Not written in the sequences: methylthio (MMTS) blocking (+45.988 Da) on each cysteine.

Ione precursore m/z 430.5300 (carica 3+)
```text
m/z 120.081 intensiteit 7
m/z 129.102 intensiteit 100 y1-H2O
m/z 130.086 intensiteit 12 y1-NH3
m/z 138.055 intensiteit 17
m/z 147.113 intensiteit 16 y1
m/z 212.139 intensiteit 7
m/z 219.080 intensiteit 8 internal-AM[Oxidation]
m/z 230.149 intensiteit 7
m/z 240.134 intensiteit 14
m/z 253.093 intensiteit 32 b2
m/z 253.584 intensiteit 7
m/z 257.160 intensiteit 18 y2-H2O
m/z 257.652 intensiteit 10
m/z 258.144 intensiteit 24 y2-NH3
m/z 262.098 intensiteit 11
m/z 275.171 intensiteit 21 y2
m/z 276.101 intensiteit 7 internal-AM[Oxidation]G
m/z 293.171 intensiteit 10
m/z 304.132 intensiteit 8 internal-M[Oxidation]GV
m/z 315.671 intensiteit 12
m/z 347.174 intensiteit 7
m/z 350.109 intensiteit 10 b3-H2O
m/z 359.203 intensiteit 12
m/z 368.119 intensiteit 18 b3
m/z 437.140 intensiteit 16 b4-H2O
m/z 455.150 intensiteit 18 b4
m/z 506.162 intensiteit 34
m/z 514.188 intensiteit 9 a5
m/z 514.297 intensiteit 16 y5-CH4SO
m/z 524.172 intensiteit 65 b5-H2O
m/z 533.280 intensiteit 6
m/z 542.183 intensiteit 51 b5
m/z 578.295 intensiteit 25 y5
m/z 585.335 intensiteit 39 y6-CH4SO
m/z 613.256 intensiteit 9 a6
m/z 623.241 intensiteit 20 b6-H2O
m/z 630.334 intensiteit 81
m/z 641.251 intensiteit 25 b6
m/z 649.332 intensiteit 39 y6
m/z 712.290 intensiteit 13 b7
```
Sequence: HDDSSVAM[Oxidation]GVQK
Confidence in the match: very strong, 99%
Modifications: oxidation on M8 | Formula: C51H84N16O21S | Mass error: -2.8 ppm | Explained intensity: 72% | Backbone bonds with an ion: 8 of 11 | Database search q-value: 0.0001 | Order not fixed by the main ion series: H1-D2, M8-V10

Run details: This one is from Marchantia polymorpha. The digesting enzyme was trypsin. Instrument: Orbitrap Exploris 480; fragmentation: HCD.